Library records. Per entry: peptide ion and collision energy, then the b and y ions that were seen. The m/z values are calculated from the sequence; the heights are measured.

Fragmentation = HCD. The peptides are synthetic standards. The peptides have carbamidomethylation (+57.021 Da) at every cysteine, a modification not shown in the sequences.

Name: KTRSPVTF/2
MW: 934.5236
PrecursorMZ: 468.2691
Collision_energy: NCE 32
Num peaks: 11
166.086 100 y1
267.134 82 y2
285.672 6 b5^2+
335.206 30 b6^2+
385.730 40 b7^2+
473.283 7 b4
550.287 5 y5
669.404 89 b6
706.388 8 y6
770.452 18 b7
807.436 32 y7

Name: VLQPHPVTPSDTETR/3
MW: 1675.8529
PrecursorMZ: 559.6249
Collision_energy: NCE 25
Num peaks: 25
213.160 46 b2
253.632 1 y4^2+
276.167 10 y2
341.218 14 b3
386.229 2 b7^2+
403.188 59 y7^2+
405.209 1 y3
436.753 7 b8^2+
453.712 10 y8^2+
506.257 11 y4
551.772 19 y10^2+
575.330 5 b5
620.302 69 y11^2+
621.284 11 y5
668.828 100 y12^2+
708.316 15 y6
732.857 74 y13^2+
771.451 4 b7
789.400 78 y14^2+
805.369 39 y7
872.499 21 b8
906.416 14 y8
1005.485 2 y9
1102.537 54 y10
1239.596 2 y11

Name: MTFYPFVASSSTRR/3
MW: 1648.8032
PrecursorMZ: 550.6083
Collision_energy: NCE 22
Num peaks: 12
175.119 1 y1
233.095 18 b2
380.164 3 b3
382.704 1 y7^2+
432.238 1 y8^2+
505.773 1 y9^2+
543.227 2 b4
554.299 45 y10^2+
635.831 29 y11^2+
709.365 100 y12^2+
759.889 47 y13^2+
764.401 1 y7

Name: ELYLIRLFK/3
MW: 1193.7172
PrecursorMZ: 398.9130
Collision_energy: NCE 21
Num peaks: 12
147.113 3 y1
243.134 1 b2
282.187 9 y4^2+
294.181 1 y2
338.729 46 y5^2+
395.271 86 y6^2+
407.265 1 y3
476.803 100 y7^2+
533.345 3 y8^2+
563.366 2 y4
676.450 6 y5
789.535 1 y6